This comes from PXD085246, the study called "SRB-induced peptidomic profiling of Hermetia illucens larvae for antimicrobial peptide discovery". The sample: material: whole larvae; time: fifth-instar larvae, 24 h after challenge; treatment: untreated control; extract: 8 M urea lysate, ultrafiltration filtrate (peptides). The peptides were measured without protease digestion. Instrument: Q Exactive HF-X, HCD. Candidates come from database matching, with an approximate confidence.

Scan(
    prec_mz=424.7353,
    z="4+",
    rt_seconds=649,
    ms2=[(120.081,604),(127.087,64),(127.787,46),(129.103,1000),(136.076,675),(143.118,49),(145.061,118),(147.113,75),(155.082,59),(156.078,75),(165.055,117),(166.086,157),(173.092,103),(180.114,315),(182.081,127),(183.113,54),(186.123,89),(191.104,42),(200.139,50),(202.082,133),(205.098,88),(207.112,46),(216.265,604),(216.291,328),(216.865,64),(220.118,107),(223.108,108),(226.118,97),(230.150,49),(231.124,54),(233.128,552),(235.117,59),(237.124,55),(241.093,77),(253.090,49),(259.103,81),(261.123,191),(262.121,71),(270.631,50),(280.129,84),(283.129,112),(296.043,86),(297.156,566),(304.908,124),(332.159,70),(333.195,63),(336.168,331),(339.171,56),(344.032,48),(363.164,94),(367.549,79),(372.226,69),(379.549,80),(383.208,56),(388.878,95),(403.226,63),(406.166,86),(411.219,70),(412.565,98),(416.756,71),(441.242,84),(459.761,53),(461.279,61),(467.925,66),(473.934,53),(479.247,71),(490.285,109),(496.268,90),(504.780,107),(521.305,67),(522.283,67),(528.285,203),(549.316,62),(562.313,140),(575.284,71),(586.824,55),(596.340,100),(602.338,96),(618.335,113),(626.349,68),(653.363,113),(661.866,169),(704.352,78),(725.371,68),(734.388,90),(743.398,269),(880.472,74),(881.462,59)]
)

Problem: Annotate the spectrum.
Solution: 182.081 is y1 | 283.129 is y2 | 411.219 is y3 | 596.340 is y5 | 743.398 is y6 | 880.472 is y7 | 504.780 is y8²⁺ | 626.349 is y10²⁺ | 661.866 is y11²⁺ | 528.285 is y13³⁺ | 521.305 is y4-H2O | 496.268 is y8-NH3²⁺ | 734.388 is y12-H2O²⁺ | 336.168 is b6-NH3²⁺ | 332.159 is internal PYA | 333.195 is internal FGK | 372.226 is internal KDK | 575.284 is internal PYAKD | 120.081 is Imm-F | 136.076 is Imm-Y

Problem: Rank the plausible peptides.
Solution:
1. IPYAKDKHFGKKTY: confident

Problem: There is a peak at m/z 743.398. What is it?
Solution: The m/z 743.398 peak is y6, meaning the last 6 residues (FGKKTY), charge 1+.